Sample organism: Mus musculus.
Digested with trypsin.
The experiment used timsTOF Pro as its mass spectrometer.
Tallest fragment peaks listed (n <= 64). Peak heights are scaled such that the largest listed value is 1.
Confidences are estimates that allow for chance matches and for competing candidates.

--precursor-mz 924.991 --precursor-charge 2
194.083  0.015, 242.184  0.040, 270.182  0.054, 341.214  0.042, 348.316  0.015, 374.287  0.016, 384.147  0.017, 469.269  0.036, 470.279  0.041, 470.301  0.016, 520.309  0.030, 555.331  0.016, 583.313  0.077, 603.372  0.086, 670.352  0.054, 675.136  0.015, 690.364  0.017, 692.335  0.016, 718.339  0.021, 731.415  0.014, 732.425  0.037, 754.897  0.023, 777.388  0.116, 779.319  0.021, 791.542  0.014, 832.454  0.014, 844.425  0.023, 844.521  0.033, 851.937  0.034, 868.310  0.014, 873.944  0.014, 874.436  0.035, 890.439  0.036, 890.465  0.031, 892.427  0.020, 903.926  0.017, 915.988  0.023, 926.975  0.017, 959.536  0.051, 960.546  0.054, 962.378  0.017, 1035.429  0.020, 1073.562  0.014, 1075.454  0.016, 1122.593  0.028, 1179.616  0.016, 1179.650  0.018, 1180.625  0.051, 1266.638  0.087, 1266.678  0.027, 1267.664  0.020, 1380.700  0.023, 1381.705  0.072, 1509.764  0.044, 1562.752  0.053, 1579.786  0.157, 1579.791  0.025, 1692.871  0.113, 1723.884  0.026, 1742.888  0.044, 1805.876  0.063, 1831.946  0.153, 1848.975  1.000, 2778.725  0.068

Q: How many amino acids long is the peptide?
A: The peptide has 16 residues.

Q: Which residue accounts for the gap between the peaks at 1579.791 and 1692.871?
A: Peak-to-peak difference 113.080; matches leucine or isoleucine (L/I), residue mass 113.084.

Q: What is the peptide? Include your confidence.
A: [Carbamidomethyl]-VLAQNSGYDLQETLIK (90%)

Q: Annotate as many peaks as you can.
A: 242.184: a2 | 270.182: b2 | 341.214: b3 | 469.269: b4 | 583.313: b5 | 603.372: y5 | 670.352: b6 | 754.897: y13++ | 844.521: y7 | 890.439: b8 | 915.988: prec-H2O++ | 959.536: y8 | 960.546: y8 iso1 | 1122.593: y9 | 1179.616: y10 | 1266.638: y11 | 1380.700: y12 | 1562.752: y14-NH3 | 1579.791: y14 | 1692.871: y15

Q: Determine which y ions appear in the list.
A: y5, y7, y8, y9, y10, y11, y12, y13, y14 and y15.

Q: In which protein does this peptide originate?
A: T-complex protein 1 subunit zeta-2 (Cct6b, Q61390), residues 450 to 465.